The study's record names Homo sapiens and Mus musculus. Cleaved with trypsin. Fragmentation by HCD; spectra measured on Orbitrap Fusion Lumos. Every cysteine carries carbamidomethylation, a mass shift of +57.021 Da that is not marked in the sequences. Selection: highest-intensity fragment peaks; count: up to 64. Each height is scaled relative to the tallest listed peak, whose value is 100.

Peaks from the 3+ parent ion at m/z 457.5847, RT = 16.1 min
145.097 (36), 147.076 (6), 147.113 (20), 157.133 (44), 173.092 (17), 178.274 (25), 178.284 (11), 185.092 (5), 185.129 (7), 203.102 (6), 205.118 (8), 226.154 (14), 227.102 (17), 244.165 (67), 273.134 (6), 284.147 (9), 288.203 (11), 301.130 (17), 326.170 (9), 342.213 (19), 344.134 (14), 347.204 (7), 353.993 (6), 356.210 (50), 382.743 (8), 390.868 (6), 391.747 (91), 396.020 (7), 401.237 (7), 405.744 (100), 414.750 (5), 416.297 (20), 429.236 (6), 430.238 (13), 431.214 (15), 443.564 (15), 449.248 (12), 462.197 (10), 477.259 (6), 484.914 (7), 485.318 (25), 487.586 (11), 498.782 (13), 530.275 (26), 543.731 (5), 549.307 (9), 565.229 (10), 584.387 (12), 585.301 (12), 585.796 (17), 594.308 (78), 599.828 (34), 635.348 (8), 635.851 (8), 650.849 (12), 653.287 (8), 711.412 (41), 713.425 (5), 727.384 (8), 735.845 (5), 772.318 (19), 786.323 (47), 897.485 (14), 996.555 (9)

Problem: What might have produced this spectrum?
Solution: TATTVGISREHAK
Posterior probability: 99%

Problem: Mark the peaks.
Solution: 145.097: a2, 599.828: y11(2+), 147.113: y1, 173.092: b2, 897.485: y8, 498.782: y9(2+), 449.248: y8(2+), 996.555: y9, 549.307: y10(2+), 727.384: y6, 635.851: y12(2+) iso1, 635.348: y12(2+)

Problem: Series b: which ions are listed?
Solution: b2.

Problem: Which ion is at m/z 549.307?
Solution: What appears at m/z 549.307 is y10(2+), namely the last 10 residues (TVGISREHAK), charge 2+.

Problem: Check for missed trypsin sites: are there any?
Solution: The chain stayed uncut after R9, which makes 1.

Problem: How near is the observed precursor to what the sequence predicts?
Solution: Using the theoretical m/z of 457.5844, one obtains an error of +0.7 ppm.